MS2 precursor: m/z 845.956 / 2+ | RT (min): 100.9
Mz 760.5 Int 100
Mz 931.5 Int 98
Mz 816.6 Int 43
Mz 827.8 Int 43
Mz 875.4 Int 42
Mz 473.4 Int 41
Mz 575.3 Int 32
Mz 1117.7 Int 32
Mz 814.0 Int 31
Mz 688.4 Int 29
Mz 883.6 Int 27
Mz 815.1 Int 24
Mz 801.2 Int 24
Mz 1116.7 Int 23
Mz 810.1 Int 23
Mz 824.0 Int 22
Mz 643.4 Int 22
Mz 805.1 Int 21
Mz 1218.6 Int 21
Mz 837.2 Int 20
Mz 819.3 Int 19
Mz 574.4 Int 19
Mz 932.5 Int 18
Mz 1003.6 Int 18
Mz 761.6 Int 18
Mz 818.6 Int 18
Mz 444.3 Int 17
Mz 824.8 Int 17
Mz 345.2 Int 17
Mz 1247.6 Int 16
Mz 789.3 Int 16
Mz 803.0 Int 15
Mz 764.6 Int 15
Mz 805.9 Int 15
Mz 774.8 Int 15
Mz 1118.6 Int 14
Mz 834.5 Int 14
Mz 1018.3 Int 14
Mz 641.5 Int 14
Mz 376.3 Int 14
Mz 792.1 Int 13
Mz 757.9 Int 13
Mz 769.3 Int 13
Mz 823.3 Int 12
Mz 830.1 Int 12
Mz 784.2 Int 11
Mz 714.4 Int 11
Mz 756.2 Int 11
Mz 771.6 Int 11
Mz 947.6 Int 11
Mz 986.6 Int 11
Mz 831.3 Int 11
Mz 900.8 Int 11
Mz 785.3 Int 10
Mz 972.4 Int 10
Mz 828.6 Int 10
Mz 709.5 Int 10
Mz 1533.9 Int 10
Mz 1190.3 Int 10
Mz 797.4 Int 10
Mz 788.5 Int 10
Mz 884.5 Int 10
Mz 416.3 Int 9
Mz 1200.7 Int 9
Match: [+229.1629]-DVMLQN[+0.9840]GETPK[+229.1629] (prob. 99%)
Share of listed intensity explained: 52%
Backbone bonds with an ion: 9 of 10
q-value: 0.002
Protein's organism: Mus musculus
Observed mass: 1689.897 Da
Annotated peaks:
376.3	y1+
473.4	y2+
574.4	y3+
760.5	y5+
875.4	y6+
1003.6	y7+
1116.7	y8+
1247.6	y9+
345.2	b1+
444.3	b2+
575.3	b3+
688.4	b4+
816.6	b5+
931.5	b6+
1117.7	b8+
1218.6	b9+
986.6	y7-NH3+
1200.7	b9-H2O+
416.3	a2+
788.5	a5+
837.2	precursor-H2O++
761.6	y5+ 13C
932.5	b6+ 13C
1118.6	b8+ 13C

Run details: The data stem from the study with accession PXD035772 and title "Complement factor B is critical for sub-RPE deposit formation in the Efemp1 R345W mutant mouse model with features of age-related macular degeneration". The analysed material came from Mus musculus. Protein digestion was performed with trypsin. Instrument and fragmentation method: Orbitrap Fusion Lumos, CID. Expect fragment mass errors of up to 0.5 m/z.